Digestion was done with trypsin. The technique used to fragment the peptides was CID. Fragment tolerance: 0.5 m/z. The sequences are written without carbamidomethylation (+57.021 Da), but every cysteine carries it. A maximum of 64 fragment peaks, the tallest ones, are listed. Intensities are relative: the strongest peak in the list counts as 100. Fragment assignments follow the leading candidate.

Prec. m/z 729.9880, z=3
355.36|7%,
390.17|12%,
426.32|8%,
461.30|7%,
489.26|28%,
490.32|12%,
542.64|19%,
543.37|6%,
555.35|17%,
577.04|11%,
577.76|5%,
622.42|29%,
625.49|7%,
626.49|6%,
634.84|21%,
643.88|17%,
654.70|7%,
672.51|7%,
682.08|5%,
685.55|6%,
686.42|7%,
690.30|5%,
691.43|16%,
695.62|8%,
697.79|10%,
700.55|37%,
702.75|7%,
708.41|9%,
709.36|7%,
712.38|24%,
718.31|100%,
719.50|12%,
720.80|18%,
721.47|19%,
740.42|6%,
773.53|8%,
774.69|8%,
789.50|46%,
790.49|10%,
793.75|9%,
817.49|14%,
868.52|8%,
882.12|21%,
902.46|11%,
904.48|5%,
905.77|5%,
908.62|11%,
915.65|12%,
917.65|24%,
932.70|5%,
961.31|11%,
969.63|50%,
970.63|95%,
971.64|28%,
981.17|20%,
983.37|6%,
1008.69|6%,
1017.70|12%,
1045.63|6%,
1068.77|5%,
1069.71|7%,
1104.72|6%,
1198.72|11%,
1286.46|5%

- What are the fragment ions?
  355.36: y3, 426.32: y4, 555.35: y5, 718.31: y6, 789.50: y7, 902.46: y8, 1104.72: y10, 740.42: b6, 868.52: b7, 983.37: b8, 542.64: b9++, 1286.46: b11, 643.88: b11++, 700.55: b12++, 817.49: b14++, 882.12: b15++, 917.65: b16++, 961.31: b17++, 773.53: y14-H2O++, 634.84: b11-H2O++, 691.43: b12-H2O++, 908.62: b16-H2O++, 712.38: a6, 1017.70: b18++ or y9, 719.50: y6 isotope, 790.49: y7 isotope

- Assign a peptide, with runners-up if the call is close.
  HWADDDQDTSDLAYEASLK(+8), firm, 99%

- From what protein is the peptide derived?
  Beta-ketoacyl-[acyl-carrier-protein] synthase III (fabH, A6QFJ3), residues 43 to 61.

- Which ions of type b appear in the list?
  b6, b7, b8, b9, b11, b12, b14, b15, b16 and b17.